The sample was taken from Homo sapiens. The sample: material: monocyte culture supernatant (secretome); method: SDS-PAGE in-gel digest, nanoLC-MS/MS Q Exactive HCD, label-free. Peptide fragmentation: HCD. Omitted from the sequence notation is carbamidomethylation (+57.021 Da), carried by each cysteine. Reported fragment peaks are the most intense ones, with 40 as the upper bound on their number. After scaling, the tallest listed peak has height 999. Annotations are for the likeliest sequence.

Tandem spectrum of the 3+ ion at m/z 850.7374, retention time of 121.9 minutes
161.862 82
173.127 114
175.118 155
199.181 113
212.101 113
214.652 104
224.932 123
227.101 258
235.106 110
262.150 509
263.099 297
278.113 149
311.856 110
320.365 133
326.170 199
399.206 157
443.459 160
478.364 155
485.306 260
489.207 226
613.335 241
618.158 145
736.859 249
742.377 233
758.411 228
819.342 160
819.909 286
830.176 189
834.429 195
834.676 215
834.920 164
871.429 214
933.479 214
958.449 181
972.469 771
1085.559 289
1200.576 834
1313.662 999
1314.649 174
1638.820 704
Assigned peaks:
mz,ion
175.118,y1
212.101,int. NP
227.101,int. PE
235.106,a2
262.150,y2
263.099,b2
278.113,int. YN
326.170,int. PEV
399.206,y3
613.335,y5
742.377,y6
819.909,y14^2
871.429,y7
958.449,y16^2
972.469,y8
1085.559,y9
1200.576,y10
1313.662,y11
1638.820,y14
Putative peptide: FDN(deam)GSIYNPEVLDITEETLHSR (85%); FDNGSIYN(deam)PEVLDITEETLHSR (15%)
The site of the modification is ambiguous.
Modifications: deamidation on N3
Chemical formula: C111H168N28O41
Explained intensity: 66%
Protein match: Large ribosomal subunit protein uL10 (RPLP0, P05388)
Taxon: Homo sapiens
Observed mass: 2549.190 Da
Order not shown by the fragments: F1-D2, N3-I6, Y7-N8, P9-V11, T18-L19